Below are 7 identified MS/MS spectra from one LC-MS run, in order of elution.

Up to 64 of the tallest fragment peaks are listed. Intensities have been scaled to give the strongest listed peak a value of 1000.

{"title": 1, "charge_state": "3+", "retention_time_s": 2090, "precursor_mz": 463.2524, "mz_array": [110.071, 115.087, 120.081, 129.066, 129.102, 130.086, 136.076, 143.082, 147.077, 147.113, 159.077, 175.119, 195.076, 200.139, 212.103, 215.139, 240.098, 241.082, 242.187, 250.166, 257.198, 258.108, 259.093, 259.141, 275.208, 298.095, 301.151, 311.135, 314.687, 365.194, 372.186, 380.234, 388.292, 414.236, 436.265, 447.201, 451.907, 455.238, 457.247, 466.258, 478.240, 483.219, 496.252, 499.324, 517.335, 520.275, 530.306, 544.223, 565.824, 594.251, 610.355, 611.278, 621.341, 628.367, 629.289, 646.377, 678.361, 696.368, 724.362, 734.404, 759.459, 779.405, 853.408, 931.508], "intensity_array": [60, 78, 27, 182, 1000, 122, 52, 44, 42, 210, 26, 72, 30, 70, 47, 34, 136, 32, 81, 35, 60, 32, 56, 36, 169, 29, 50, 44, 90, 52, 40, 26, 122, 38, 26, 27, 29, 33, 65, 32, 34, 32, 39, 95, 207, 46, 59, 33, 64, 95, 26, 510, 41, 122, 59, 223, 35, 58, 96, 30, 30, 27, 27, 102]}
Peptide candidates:
1) EQAKGDIEEIKK (99%)
Modifications: none | Precursor error: -0.1 ppm
Assigned peaks: 129.102 y(1)-H2O, 611.278 b(6)-H2O, 646.377 y(5), 147.113 y(1), 517.335 y(4), 275.208 y(2), 240.098 b(2)-H2O, 388.292 y(3), 130.086 y(1)-NH3, 628.367 y(5)-H2O, 931.508 y(8), 724.362 b(7)-H2O, 499.324 y(4)-H2O, 314.687 y(5)-H2O++, 242.187 int(IK), 200.139 int(AK), 565.824 y(10)++, 257.198 y(2)-H2O, 530.306 y(9)++, 629.289 b(6), 259.093 int(EE), 301.151 a(3), 311.135 b(3)-H2O, 621.341 y(11)-NH3++, 372.186 int(AKGD), 496.252 b(5)-H2O, 414.236 int(KGDI), 250.166 y(4)-H2O++, 466.258 y(8)++, 241.082 b(2)-NH3, 258.108 b(2), 759.459 y(6), 853.408 b(8)-H2O, 380.234 y(6)++

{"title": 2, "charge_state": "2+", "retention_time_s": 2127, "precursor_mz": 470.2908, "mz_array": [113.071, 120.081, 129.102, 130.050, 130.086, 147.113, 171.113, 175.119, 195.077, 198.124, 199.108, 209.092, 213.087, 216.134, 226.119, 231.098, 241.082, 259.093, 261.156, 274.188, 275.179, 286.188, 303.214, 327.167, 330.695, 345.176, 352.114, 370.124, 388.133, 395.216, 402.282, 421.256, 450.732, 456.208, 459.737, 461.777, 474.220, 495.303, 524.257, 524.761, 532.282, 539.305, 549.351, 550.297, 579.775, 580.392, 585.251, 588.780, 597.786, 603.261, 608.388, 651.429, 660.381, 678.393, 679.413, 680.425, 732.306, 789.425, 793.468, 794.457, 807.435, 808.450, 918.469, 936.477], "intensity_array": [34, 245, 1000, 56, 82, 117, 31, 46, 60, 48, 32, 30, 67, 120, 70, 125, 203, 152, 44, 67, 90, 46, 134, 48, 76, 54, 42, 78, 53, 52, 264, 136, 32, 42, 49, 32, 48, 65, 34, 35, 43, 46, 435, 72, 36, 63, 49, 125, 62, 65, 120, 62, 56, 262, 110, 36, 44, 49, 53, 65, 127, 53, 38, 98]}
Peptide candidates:
1) RQPLLANK (90%)
Modifications: none | Precursor error: +1.0 ppm
Assigned peaks: 129.102 y(1)-H2O, 608.388 b(5), 147.113 y(1), 130.086 y(1)-NH3, 495.303 b(4), 580.392 a(5), 793.468 b(7), 261.156 y(2), 461.777 parent-NH3++
Likely also present: SKEEEEEFVRK (3+), giving 216.134 b(2), 303.214 y(2), 345.176 b(3), 402.282 y(3), 474.220 b(4), 549.351 y(4), 603.261 b(5), 678.393 y(5), 732.306 b(6), 807.435 y(6), 936.477 y(7)

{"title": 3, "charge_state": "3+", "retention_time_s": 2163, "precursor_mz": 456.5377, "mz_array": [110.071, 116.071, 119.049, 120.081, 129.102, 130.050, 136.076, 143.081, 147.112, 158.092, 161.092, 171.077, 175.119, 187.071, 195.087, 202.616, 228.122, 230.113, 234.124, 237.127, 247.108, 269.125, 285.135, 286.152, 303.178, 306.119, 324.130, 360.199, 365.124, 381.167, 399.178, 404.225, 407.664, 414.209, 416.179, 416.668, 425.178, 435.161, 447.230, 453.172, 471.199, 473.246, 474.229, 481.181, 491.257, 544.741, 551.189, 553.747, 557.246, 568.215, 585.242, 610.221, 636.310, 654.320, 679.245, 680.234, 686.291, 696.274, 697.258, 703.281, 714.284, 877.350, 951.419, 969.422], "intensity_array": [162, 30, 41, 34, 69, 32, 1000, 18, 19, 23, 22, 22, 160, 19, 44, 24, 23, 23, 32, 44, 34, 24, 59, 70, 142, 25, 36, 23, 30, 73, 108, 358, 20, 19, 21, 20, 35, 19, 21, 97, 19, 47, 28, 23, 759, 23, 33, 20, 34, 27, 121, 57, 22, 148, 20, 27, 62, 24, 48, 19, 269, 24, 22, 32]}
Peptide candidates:
1) NFHGEEYSTQR (99%)
Modifications: none | Precursor error: +0.8 ppm
Assigned peaks: 136.076 imm. Y, 491.257 y(4), 404.225 y(3), 714.284 b(6), 110.071 imm. H, 175.119 y(1), 654.320 y(5), 303.178 y(2), 585.242 b(5), 399.178 b(3), 453.172 int(HGEE), 381.167 b(3)-H2O, 286.152 y(2)-NH3, 686.291 a(6), 285.135 int(FH), 697.258 b(6)-NH3, 473.246 y(4)-H2O, 195.087 int(HG), 237.127 y(4)-H2O++, 324.130 int(HGE), 557.246 a(5), 120.081 imm. F, 969.422 y(8), 234.124 a(2), 474.229 y(4)-NH3, 568.215 b(5)-NH3, 306.119 int(HGE-H2O), 696.274 b(6)-H2O, 202.616 y(3)++, 877.350 b(7), 544.741 y(9)-H2O++, 230.113 int(TQ), 158.092 y(1)-NH3, 636.310 y(5)-H2O, 951.419 y(8)-H2O, 553.747 y(9)++, 471.199 int(FHGE), 187.071 int(GE)

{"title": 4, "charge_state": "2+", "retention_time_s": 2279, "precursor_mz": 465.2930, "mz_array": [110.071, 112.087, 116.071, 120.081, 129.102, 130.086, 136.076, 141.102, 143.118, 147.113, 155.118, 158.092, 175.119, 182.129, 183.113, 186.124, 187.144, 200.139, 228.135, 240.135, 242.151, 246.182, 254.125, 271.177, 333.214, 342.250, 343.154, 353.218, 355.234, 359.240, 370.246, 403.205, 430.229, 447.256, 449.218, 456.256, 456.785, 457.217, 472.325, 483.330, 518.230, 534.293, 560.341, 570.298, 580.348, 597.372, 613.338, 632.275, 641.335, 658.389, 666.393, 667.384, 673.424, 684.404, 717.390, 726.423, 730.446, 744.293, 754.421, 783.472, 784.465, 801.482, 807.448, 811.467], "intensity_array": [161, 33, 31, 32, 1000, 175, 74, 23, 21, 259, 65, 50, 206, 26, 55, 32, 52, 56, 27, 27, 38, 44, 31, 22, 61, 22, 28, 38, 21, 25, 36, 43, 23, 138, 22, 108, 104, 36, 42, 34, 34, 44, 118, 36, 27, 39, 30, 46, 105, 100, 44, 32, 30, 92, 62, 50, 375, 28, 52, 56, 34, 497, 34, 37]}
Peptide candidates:
1) KAGIINSVK (99%)
Modifications: none | Precursor error: +0.9 ppm
Assigned peaks: 129.102 y(1)-H2O, 801.482 y(8), 730.446 y(7), 147.113 y(1), 130.086 y(1)-NH3, 447.256 y(4), 560.341 y(5), 456.785 parent-NH3++, 684.404 b(7), 333.214 y(3), 200.139 b(2), 783.472 b(8), 183.113 b(2)-NH3, 666.393 b(7)-H2O, 246.182 y(2), 597.372 b(6), 242.151 int(AGI), 353.218 b(4)-NH3, 370.246 b(4), 483.330 b(5), 667.384 b(7)-NH3, 673.424 y(6), 240.135 b(3)-NH3, 228.135 int(IN), 580.348 b(6)-NH3, 182.129 b(2)-H2O, 430.229 y(4)-NH3, 342.250 a(4), 355.234 int(AGII)

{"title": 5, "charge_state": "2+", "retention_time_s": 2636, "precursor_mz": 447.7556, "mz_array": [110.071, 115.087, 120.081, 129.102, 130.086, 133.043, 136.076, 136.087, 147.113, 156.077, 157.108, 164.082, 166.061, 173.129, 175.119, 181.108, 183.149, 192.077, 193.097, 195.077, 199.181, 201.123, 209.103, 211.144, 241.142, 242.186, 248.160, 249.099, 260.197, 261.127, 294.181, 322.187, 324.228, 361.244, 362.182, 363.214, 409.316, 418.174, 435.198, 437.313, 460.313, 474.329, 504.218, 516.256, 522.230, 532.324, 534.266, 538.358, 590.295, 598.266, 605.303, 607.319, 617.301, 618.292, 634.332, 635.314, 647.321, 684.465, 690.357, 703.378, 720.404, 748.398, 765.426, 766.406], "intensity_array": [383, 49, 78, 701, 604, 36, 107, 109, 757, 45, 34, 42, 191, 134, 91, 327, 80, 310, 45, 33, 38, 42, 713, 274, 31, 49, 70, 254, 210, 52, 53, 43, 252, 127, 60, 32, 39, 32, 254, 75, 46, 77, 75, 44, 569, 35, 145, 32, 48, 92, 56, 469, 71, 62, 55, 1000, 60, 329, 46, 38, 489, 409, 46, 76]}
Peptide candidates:
1) RYDSLLK (85%)
2) something else (15%)
Modifications: none | Precursor error: -0.5 ppm
Assigned peaks: 635.314 b(5), 147.113 y(1), 129.102 y(1)-H2O, 130.086 y(1)-NH3, 522.230 b(4), 720.404 a(6), 607.319 a(5), 748.398 b(6), 435.198 b(3), 260.197 y(2), 173.129 int(SL-CO), 136.076 imm. Y, 504.218 b(4)-H2O, 617.301 b(5)-H2O, 618.292 b(5)-NH3, 242.186 y(2)-H2O, 460.313 y(4), 201.123 int(SL), 418.174 b(3)-NH3
Likely also present: AHPLILTK (2+), giving 209.103 b(2), 248.160 y(2), 361.244 y(3), 474.329 y(4), 532.324 b(5), 684.465 y(6)

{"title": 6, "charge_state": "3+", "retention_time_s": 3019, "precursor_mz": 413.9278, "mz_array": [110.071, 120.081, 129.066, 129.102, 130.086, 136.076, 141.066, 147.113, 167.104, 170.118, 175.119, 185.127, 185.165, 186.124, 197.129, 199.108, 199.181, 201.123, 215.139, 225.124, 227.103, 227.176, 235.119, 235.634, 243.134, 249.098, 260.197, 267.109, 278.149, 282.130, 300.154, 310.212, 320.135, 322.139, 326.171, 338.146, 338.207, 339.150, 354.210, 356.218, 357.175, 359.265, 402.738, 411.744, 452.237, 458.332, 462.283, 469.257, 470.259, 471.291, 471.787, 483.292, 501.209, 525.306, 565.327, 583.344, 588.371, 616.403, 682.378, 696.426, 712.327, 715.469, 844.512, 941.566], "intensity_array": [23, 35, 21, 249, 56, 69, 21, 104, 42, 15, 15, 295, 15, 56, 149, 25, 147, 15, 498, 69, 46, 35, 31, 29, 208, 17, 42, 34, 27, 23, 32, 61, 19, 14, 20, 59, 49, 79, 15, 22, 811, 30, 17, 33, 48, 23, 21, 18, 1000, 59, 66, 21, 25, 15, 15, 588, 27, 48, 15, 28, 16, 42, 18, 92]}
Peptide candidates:
1) IGKPEVGTVVLK (90%)
Modifications: none | Precursor error: +1.4 ppm
Assigned peaks: 129.102 y(1)-H2O, 147.113 y(1), 941.566 y(9), 471.291 y(9)++, 130.086 y(1)-NH3, 616.403 y(6), 260.197 y(2), 715.469 y(7), 359.265 y(3), 458.332 y(4), 462.283 y(9)-H2O++, 844.512 y(8), 525.306 b(5)

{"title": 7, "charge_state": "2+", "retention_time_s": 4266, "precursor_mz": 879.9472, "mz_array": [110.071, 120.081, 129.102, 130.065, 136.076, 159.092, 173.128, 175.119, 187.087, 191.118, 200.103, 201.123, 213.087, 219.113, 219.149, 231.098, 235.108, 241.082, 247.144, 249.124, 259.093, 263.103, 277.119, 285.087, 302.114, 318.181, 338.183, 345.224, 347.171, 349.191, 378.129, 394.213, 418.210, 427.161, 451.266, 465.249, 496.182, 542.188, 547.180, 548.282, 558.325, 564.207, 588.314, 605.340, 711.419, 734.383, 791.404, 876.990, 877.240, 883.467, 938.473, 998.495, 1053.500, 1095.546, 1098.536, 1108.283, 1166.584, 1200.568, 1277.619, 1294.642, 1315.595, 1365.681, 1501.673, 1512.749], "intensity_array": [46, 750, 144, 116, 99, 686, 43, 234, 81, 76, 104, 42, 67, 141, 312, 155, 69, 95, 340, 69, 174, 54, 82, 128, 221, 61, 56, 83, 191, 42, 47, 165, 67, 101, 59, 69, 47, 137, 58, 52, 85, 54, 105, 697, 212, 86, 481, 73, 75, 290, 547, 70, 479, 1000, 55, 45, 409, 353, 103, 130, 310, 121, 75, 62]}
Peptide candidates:
1) FVFAQAPDGDFIIYR (99%)
Modifications: none | Precursor error: +1.2 ppm
Assigned peaks: 1095.546 y(9), 120.081 imm. F, 1166.584 y(10), 247.144 b(2), 219.149 a(2), 883.467 y(7), 175.119 y(1), 711.419 y(5), 347.171 int(FAQ), 394.213 b(3), 1294.642 y(11), 1365.681 y(12), 1277.619 y(11)-NH3, 136.076 imm. Y, 998.495 y(8), 465.249 b(4), 418.210 int(FAQA), 1512.749 y(13), 318.181 int(VFA), 451.266 y(3), 338.183 y(2), 548.282 y(9)++
Likely also present: EEWDFDFGEPYGLR (2+), giving 259.093 b(2), 345.224 y(3), 605.340 y(5), 734.383 y(6), 791.404 y(7), 938.473 y(8), 1053.500 y(9), 1200.568 y(10), 1315.595 y(11), 1501.673 y(12)

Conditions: The enzyme used for digestion was trypsin. The spectra come from Orbitrap Exploris 480, and fragmentation was by HCD.